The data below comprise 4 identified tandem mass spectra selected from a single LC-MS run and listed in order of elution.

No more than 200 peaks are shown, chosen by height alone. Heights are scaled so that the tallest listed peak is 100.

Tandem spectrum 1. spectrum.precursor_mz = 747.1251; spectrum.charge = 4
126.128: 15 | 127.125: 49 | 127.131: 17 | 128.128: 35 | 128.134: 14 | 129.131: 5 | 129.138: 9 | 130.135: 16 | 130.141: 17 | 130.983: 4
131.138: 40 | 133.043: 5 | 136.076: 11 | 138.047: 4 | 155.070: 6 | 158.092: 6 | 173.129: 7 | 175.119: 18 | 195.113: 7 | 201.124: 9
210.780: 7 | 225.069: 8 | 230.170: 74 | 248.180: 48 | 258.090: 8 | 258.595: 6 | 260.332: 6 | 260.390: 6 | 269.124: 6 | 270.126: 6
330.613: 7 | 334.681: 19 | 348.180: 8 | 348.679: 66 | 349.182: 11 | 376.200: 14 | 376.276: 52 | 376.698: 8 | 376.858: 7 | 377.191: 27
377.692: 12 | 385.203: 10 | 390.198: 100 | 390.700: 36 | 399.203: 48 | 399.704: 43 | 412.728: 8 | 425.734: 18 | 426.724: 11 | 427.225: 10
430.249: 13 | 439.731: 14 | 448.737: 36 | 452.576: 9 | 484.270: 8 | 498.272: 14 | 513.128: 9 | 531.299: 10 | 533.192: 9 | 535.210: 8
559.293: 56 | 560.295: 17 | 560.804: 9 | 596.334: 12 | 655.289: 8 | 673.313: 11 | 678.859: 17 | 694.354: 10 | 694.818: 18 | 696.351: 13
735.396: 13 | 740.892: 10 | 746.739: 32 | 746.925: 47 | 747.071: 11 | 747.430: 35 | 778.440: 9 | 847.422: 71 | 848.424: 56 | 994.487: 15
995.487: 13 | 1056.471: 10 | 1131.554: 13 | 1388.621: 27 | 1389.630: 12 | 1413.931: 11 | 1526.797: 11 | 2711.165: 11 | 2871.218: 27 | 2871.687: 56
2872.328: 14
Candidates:
  [+229.1629]-AEEHTVVLTVTGEPC[+57.0215]HFPFQYHR via the M+2 peak [99%]
Backbone bonds with an ion: 11 of 22
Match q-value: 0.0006
Labelled peaks:
126.128,tag reporter
127.125,tag reporter
127.131,tag reporter
128.128,tag reporter
128.134,tag reporter
129.131,tag reporter
129.138,tag reporter
130.135,tag reporter
130.141,tag reporter
131.138,tag reporter
133.043,imm C(cam)
136.076,imm Y
158.092,y(1)-NH3
173.129,internal TV-CO
175.119,y(1)
201.124,internal TV
230.170,whole tag
258.090,internal PC[+57.0215]
348.679,b(4)²⁺
349.182,b(4)²⁺ iso1
390.198,b(5)-H2O²⁺
390.700,b(5)-H2O²⁺ iso1
399.203,b(5)²⁺
399.704,b(5)²⁺ iso1
430.249,b(2)
439.731,b(6)-H2O²⁺
448.737,b(6)²⁺
498.272,b(7)²⁺
531.299,a(3)
559.293,b(3)
560.295,b(3) iso1
596.334,b(9)-H2O²⁺
673.313,internal PFQYH
694.818,y(10)²⁺
696.351,b(4)
847.422,y(6)
848.424,y(6) iso1
994.487,y(7)
995.487,y(7) iso1
1131.554,y(8)
1388.621,y(10)
1389.630,y(10) iso1

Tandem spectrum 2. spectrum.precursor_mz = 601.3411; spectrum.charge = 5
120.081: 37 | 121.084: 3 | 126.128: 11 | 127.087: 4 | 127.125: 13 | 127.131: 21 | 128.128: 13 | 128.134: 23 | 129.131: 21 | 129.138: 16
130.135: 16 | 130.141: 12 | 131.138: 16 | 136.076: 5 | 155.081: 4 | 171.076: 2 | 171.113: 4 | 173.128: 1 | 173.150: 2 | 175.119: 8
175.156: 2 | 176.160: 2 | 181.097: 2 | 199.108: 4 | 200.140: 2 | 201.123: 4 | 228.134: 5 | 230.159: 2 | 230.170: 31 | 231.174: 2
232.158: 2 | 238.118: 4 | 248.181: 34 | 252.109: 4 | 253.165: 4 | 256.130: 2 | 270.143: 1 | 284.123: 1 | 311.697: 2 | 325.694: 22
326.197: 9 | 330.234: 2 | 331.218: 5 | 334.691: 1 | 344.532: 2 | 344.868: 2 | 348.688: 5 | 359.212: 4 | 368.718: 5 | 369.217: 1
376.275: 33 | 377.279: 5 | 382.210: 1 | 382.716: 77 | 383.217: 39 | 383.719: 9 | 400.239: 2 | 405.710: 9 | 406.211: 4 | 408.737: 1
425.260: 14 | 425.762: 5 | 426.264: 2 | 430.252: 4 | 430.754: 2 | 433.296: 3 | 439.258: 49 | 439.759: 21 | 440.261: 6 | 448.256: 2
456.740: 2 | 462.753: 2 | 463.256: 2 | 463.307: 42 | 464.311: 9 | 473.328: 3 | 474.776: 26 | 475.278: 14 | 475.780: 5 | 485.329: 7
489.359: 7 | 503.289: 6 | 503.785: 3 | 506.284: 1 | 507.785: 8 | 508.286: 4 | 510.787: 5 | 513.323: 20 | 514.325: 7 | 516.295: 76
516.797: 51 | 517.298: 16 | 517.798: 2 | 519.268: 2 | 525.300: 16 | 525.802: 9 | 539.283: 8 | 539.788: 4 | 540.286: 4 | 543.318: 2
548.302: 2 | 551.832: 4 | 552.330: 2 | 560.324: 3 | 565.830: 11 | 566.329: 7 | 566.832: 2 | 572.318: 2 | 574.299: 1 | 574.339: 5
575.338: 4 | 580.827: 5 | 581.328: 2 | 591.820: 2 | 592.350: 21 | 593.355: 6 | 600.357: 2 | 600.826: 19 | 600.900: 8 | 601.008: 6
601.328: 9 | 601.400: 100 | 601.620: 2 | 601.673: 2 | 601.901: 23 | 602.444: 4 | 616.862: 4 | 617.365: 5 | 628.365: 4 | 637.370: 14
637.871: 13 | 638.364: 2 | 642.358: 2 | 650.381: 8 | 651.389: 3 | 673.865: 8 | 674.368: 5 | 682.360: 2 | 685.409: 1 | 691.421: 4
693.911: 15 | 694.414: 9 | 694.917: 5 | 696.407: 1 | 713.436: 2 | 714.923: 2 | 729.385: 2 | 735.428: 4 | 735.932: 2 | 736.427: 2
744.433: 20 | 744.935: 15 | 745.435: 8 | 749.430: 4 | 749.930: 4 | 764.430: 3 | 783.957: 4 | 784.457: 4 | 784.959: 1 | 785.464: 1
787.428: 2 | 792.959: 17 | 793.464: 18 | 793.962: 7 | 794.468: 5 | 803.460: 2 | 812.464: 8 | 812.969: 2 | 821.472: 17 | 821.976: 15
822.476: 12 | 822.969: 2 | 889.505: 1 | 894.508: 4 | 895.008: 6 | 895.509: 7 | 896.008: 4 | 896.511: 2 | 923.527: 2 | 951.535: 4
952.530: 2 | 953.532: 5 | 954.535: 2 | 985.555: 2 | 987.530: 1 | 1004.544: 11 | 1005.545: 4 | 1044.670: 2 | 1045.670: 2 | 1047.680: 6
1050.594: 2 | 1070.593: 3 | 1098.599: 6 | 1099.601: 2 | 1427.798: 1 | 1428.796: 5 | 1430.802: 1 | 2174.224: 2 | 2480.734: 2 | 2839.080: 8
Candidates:
  [+229.1629]-M[+15.9949]SLHNLATVFGPTLLRPSEVESK[+229.1629] via the M+2 peak [95%]
Backbone bonds with an ion: 12 of 22
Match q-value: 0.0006
Labelled peaks:
120.081,imm F
121.084,imm F iso1
126.128,tag reporter
127.125,tag reporter
127.131,tag reporter
128.128,tag reporter
128.134,tag reporter
129.131,tag reporter
129.138,tag reporter
130.135,tag reporter
130.141,tag reporter
131.138,tag reporter
230.170,whole tag
231.174,whole tag iso1
232.158,y(2)²⁺
238.118,internal GPT-H2O
256.130,internal GPT
348.688,b(4)-H2O²⁺
376.275,y(1)
377.279,y(1) iso1
400.239,b(2)-CH4SO
405.710,b(5)-H2O²⁺
406.211,b(5)-H2O²⁺ iso1
463.307,y(2)
464.311,y(2) iso1
513.323,b(3)-CH4SO
514.325,b(3)-CH4SO iso1
572.318,y(8)-NH3²⁺
574.339,y(3)-H2O
575.338,y(3)-H2O iso1
580.827,y(8)²⁺
581.328,y(8)²⁺ iso1
592.350,y(3)
593.355,y(3) iso1
628.365,y(9)-H2O²⁺
637.370,y(9)²⁺
637.871,y(9)²⁺ iso1
650.381,b(4)-CH4SO
651.389,b(4)-CH4SO iso1
691.421,y(4)
693.911,y(10)²⁺
694.414,y(10)²⁺ iso1
694.917,y(10)²⁺ iso2
735.428,y(11)-H2O²⁺
735.932,y(11)-H2O²⁺ iso1
744.433,y(11)²⁺
744.935,y(11)²⁺ iso1
745.435,y(11)²⁺ iso2
764.430,b(5)-CH4SO
783.957,y(12)-H2O²⁺
784.457,y(12)-H2O²⁺ iso1
784.959,y(12)-H2O²⁺ iso2
785.464,y(12)-H2O²⁺ iso3
792.959,y(12)²⁺
793.464,y(12)²⁺ iso1
793.962,y(12)²⁺ iso2
794.468,y(12)²⁺ iso3
812.464,y(13)-H2O²⁺
812.969,y(13)-H2O²⁺ iso1
821.472,y(13)²⁺
821.976,y(13)²⁺ iso1
822.476,y(13)²⁺ iso2
895.008,y(14)²⁺
895.509,y(14)²⁺ iso1
896.008,y(14)²⁺ iso2
896.511,y(14)²⁺ iso3
1004.544,y(7)
1005.545,y(7) iso1

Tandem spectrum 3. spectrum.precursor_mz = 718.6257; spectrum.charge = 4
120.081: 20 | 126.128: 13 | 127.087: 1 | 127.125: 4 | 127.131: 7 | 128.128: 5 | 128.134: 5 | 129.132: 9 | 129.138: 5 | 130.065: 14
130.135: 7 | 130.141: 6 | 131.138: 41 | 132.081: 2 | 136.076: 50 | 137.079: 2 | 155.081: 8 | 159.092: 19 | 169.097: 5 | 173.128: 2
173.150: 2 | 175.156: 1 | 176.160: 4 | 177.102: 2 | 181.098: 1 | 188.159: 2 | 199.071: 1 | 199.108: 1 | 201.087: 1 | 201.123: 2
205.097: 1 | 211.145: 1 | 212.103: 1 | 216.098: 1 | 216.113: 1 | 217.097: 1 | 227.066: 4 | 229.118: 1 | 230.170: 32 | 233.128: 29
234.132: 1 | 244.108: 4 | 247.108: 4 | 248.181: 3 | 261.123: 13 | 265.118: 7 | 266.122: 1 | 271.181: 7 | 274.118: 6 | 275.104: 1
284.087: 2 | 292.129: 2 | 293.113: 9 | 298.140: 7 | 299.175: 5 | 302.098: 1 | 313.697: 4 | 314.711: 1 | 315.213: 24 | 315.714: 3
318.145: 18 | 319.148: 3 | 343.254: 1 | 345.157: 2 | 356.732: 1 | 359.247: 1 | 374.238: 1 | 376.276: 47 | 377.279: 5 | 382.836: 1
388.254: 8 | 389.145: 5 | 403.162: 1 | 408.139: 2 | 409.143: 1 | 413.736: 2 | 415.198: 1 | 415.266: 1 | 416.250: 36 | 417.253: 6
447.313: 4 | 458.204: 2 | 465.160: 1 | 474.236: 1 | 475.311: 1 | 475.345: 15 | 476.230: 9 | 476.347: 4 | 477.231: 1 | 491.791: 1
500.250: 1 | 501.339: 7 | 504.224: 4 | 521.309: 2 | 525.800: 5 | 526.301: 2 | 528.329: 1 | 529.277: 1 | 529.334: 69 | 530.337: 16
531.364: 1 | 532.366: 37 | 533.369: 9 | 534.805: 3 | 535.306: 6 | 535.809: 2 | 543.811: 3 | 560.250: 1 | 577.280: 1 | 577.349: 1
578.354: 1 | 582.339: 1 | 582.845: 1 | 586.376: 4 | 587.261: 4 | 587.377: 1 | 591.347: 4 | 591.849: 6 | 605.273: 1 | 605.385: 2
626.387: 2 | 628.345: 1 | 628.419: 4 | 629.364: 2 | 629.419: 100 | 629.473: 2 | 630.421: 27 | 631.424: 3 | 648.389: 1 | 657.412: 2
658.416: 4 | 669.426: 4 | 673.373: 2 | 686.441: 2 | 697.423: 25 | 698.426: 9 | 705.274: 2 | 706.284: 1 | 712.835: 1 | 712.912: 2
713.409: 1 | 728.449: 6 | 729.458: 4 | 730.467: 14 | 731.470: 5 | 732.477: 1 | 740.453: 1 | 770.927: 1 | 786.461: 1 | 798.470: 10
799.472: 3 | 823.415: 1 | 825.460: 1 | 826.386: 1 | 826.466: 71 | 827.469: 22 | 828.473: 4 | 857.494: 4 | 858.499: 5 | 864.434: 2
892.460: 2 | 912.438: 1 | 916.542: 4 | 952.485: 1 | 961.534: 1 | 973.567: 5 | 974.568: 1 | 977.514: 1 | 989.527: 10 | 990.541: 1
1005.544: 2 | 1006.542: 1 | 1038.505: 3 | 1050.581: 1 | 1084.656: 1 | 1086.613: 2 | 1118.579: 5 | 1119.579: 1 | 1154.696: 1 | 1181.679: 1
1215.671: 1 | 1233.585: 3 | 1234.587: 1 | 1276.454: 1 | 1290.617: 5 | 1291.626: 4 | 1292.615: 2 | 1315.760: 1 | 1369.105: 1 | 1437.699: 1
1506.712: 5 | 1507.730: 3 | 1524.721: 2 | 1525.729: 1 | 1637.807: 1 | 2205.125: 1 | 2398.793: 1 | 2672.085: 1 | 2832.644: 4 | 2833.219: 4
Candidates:
  [+229.1629]-WLPAEYEDGFSLPYGWTPGVK[+229.1629] via the M+1 peak [99%]
Backbone bonds with an ion: 18 of 20
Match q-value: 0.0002
Labelled peaks:
120.081,imm F
126.128,tag reporter
127.087,internal PG-CO
127.125,tag reporter
127.131,tag reporter
128.128,tag reporter
128.134,tag reporter
129.132,tag reporter
129.138,tag reporter
130.135,tag reporter
130.141,tag reporter
131.138,tag reporter
136.076,imm Y
137.079,imm Y iso1
155.081,internal PG
159.092,imm W
169.097,internal PA
173.128,internal SL-CO
177.102,internal GF-CO
181.098,internal TP-H2O
199.108,internal TP
201.087,internal AE
201.123,internal SL
205.097,internal GF
211.145,internal LP
216.113,internal GW-CO
230.170,whole tag
233.128,internal PY-CO
234.132,internal PY-CO iso1
244.108,internal GW
261.123,internal PY
265.118,internal EY-CO
266.122,internal EY-CO iso1
274.118,internal GFS-H2O
275.104,internal EY-H2O
284.087,internal EDG-H2O
292.129,internal GFS
293.113,internal EY
298.140,internal PAE
302.098,internal EDG
315.213,y(4)²⁺
315.714,y(4)²⁺ iso1
318.145,internal PYG
319.148,internal PYG iso1
345.157,internal GWT
356.732,y(5)-H2O²⁺
359.247,y(1)-NH3
376.276,y(1)
377.279,y(1) iso1
388.254,a(1)
408.139,internal YED
416.250,b(1)
417.253,b(1) iso1
465.160,internal YEDG
475.345,y(2)
476.347,y(2) iso1
501.339,a(2)
504.224,internal PYGW
529.334,b(2)
530.337,b(2) iso1
532.366,y(3)
533.369,y(3) iso1
605.273,internal PYGWT
626.387,b(3)
629.419,y(4)
630.421,y(4) iso1
631.424,y(4) iso2
669.426,a(4)
697.423,b(4)
698.426,b(4) iso1
705.274,internal PAEYED
706.284,internal PAEYED iso1
730.467,y(5)
731.470,y(5) iso1
732.477,y(5) iso2
798.470,a(5)
799.472,a(5) iso1
826.466,b(5)
827.469,b(5) iso1
828.473,b(5) iso2
916.542,y(6)
961.534,a(6)
973.567,y(7)
974.568,y(7) iso1
989.527,b(6)
1118.579,b(7)
1119.579,b(7) iso1
1215.671,y(9)-H2O
1290.617,b(9)
1291.626,b(9) iso1
1437.699,b(10)
1506.712,b(11)-H2O
1524.721,b(11)
1525.729,b(11) iso1
1637.807,b(12)

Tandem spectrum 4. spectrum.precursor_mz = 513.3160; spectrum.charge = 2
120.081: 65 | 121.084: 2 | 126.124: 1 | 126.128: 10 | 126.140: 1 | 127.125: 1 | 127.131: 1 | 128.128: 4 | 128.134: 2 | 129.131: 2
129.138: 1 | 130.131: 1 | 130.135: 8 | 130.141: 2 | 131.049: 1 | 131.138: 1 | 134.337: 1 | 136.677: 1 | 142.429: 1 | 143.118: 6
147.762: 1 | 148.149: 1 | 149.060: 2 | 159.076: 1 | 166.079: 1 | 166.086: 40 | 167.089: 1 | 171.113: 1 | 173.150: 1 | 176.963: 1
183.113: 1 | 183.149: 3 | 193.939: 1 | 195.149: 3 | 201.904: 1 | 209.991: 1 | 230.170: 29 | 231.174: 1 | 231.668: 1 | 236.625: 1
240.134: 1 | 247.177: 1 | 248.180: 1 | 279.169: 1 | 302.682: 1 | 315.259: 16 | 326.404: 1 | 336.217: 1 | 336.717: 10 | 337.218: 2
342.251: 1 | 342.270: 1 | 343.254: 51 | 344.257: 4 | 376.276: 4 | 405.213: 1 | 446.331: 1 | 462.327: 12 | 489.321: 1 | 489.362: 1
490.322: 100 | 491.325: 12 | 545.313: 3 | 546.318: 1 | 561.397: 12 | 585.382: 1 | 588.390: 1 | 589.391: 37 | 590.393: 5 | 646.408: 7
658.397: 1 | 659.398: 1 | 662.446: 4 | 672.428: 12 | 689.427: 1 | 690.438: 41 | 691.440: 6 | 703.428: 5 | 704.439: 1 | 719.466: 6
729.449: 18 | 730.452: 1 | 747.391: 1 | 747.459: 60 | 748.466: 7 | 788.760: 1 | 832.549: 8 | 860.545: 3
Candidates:
  [+229.1629]-LFVTGLF [99%]
Backbone bonds with an ion: 6 of 6
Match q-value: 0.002
Labelled peaks:
120.081,imm F
121.084,imm F iso1
126.124,tag reporter
126.128,tag reporter
127.125,tag reporter
127.131,tag reporter
128.128,tag reporter
128.134,tag reporter
129.131,tag reporter
129.138,tag reporter
130.131,tag reporter
130.135,tag reporter
130.141,tag reporter
131.138,tag reporter
143.118,internal GL-CO
159.076,internal TG
166.086,y(1)
167.089,y(1) iso1
171.113,internal GL
230.170,whole tag
231.174,whole tag iso1
279.169,y(2)
315.259,a(1)
343.254,b(1)
344.257,b(1) iso1
405.213,internal FVTG
462.327,a(2)
490.322,b(2)
491.325,b(2) iso1
561.397,a(3)
589.391,b(3)
590.393,b(3) iso1
662.446,a(4)
672.428,b(4)-H2O
690.438,b(4)
691.440,b(4) iso1
719.466,a(5)
729.449,b(5)-H2O
730.452,b(5)-H2O iso1
747.459,b(5)
748.466,b(5) iso1
832.549,a(6)
860.545,b(6)

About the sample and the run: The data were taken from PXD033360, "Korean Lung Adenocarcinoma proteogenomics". The origin of the sample is Homo sapiens. Experimental condition: material: lung tissue; clinical group: never-smoker lung adenocarcinoma without EGFR or ALK alteration; extract: tryptic peptides, high-pH reversed-phase fraction, global proteome; fraction: 10. Proteolytic enzyme: trypsin. Fragmentation was carried out by HCD, with Q Exactive as the instrument.